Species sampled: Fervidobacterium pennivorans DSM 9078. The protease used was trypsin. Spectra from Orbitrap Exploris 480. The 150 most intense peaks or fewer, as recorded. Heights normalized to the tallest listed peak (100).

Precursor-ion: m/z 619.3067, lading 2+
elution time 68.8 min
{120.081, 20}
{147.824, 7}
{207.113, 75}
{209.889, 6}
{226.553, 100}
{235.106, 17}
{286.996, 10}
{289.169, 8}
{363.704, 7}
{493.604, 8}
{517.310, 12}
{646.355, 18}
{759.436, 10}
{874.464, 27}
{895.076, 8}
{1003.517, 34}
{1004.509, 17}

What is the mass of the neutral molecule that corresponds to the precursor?
Taking the proton mass 1.00728 off the m/z and then multiplying by 2 gives 1236.599 Da.

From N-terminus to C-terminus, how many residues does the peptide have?
Its length is 10 residues.

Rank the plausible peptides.
SFEDLEQLTR, probability 0.99

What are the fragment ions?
{"120.08": "imm(F)", "207.11": "a2", "235.11": "b2", "517.31": "y4", "646.36": "y5", "759.44": "y6", "874.46": "y7", "1003.52": "y8"}

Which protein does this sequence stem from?
Serine--tRNA ligase (serS, H9U9M1), residues 296 to 305.

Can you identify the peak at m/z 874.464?
The peak at m/z 874.464 is y7: the last 7 residues (DLEQLTR), charge 1+.

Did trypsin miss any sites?
No site was missed.

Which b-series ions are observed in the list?
b2.